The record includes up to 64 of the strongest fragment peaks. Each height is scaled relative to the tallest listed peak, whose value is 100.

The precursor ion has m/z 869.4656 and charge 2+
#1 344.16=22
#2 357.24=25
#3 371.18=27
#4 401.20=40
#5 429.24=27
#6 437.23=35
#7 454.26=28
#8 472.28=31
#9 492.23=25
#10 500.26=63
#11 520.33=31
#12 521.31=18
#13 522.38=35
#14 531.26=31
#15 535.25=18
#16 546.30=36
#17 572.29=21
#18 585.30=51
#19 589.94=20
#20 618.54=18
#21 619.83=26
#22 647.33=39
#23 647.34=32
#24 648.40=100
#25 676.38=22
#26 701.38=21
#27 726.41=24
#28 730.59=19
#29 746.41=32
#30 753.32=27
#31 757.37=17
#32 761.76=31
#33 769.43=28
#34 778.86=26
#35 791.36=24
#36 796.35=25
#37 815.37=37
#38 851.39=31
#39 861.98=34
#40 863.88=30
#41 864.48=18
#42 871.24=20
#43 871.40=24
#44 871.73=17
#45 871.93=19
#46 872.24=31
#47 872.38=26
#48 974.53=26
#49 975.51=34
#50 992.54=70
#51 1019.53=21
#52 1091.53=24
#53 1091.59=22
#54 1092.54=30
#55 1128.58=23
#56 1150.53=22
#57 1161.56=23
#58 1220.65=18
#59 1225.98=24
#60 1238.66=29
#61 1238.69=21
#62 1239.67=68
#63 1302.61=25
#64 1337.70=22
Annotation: {"648.40": "y5+", "864.48": "y7+", "992.54": "y8+", "1091.59": "y9+", "546.30": "y9++", "1238.69": "y10+", "619.83": "y10++", "769.43": "y13++", "401.20": "b4+", "500.26": "b5+", "647.34": "b6+", "746.41": "b7+", "975.51": "b9+", "974.53": "y8-H2O+", "1220.65": "y10-H2O+", "472.28": "a5+", "454.26": "int. DKPI"}
Candidate sequences: {"AESLVFVQTDKPIYK": 0.99}
Modifications: none
Molecular formula: C81H128N18O24
Calculated mass: 1736.9349 Da
Mass error: -10.5 ppm
Matched intensity: 33%
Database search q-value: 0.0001
Neutral mass: 1736.917 Da
Stretches of unproven order: A1-E2, S3-L4, K11-K15

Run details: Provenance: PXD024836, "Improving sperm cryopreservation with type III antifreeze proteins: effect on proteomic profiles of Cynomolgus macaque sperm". Cleaved with trypsin. Data were collected on timsTOF Pro.